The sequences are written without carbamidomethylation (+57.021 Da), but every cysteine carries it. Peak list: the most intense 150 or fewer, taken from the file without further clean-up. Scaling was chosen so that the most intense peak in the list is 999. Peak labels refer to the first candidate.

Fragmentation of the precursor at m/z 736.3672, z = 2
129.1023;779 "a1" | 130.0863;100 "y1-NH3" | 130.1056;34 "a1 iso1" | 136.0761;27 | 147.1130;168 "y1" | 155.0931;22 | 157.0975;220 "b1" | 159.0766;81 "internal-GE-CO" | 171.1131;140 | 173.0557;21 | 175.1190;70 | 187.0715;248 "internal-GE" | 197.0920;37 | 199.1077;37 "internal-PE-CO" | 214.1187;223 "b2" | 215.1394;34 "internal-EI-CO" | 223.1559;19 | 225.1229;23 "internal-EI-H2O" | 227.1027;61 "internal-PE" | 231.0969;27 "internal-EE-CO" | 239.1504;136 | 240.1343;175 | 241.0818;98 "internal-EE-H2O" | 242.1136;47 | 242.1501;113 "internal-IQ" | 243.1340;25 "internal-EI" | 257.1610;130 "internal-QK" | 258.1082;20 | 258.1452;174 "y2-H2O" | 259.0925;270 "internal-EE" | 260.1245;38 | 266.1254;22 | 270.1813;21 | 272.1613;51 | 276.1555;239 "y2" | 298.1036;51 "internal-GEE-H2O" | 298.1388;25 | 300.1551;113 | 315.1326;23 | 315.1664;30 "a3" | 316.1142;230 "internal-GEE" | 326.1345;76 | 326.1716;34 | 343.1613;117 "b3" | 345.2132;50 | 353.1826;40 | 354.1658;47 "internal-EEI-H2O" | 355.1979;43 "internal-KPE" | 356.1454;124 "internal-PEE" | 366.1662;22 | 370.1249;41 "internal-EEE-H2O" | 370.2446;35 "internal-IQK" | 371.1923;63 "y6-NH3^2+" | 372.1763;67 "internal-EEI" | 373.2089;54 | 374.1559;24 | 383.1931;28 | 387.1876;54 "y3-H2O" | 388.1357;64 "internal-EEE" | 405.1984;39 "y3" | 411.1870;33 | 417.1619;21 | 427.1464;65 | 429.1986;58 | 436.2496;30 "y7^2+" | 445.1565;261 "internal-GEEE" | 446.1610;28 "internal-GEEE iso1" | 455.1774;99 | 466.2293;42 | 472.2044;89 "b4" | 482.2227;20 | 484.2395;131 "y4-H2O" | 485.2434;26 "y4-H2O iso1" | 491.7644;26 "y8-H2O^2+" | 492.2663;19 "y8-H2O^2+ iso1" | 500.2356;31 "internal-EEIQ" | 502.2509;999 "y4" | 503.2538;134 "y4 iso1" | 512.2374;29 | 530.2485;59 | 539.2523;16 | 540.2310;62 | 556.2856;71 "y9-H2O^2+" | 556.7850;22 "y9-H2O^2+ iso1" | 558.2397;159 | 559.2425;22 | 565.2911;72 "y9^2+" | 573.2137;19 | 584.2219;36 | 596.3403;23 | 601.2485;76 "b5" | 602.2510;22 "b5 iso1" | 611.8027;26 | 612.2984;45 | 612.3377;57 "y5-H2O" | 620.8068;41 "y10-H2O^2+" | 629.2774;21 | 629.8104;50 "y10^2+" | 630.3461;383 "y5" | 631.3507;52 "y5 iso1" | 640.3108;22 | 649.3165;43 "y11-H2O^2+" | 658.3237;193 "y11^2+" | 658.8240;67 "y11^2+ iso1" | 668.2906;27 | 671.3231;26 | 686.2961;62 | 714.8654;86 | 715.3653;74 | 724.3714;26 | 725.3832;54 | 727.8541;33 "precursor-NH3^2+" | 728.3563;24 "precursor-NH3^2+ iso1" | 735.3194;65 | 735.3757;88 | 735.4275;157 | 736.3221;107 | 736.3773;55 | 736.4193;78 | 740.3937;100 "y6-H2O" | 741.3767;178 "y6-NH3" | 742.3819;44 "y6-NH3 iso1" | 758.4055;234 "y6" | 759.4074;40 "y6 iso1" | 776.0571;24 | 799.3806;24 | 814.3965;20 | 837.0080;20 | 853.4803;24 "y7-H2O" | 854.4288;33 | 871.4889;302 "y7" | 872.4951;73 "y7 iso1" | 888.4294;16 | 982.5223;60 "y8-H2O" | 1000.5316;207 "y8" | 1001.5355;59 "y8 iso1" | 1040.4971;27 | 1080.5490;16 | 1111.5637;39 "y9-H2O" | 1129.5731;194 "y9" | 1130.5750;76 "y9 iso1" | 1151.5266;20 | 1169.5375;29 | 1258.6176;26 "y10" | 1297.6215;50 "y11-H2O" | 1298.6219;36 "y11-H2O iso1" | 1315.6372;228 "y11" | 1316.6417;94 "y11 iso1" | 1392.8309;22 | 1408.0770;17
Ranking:
1. [+43.0058]-IGEEEIQKPEEK (99%)
Mods: carbamylation on the N-terminus
Calculated mass: 1470.7202 Da
Error: -0.2 ppm
Source protein: Splicing factor 3A subunit 1 (SF3A1, Q15459)
Protein positions: 488-499
Order not fixed by the main ion series: none

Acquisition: Source organism: Homo sapiens. Conditions of this sample: clinical group: histologically normal; time: adult; material: CD4+ T cells; extract: basic reversed-phase peptide fractionation; method: basic reversed-phase fractionation, LTQ Orbitrap Elite; fraction: 04. The protein sample was treated with trypsin for digestion. The peptide ions were fragmented by HCD.